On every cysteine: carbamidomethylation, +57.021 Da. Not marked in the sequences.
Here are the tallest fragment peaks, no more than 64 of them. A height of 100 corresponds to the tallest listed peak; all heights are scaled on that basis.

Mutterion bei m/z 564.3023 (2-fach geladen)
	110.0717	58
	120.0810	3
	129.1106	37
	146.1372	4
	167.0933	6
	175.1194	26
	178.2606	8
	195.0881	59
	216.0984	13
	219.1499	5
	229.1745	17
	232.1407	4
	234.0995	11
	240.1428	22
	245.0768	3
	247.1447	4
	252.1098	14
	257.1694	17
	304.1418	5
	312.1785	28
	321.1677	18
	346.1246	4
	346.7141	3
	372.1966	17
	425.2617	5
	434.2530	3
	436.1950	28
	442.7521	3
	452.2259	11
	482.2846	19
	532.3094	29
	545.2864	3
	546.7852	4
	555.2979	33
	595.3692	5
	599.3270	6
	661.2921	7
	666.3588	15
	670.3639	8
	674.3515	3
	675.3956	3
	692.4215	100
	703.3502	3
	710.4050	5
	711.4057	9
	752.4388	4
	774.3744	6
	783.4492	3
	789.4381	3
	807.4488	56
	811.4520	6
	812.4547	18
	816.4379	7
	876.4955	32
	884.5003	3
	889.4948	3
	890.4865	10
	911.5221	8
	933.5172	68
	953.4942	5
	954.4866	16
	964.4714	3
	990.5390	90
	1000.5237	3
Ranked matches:
1) HGGPITIGYGR | 99%
Chemical formula: C50H78N16O14; Precursor error: +1.5 ppm; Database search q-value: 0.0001; From protein: Hypothetical conserved protein (RHE_CH01071, Q2KBA7); Protein positions: 31-41; Organism: Rhizobium etli; Precursor neutral mass: 1126.590 Da
Annotation:
110.07 → imm(H)
167.09 → a2
175.12 → y1
195.09 → b2
232.14 → y2
234.10 → b3-H2O
252.11 → b3
452.23 → y4
545.29 → b6-H2O
555.30 → prec-H2O^2+
666.36 → y6
876.50 → y8
933.52 → y9
953.49 → b10
990.54 → y10

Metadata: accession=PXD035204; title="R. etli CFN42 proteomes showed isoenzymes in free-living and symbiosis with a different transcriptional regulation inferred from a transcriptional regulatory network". Sampled organism(s): Rhizobium etli CFN 42. Recorded for this sample: strain: CFN42; material: free-living cells; setting: free-living culture; time: 6 h growth; medium: minimal medium with ammonium chloride and succinate. Digest: trypsin. Acquired on LTQ with HCD.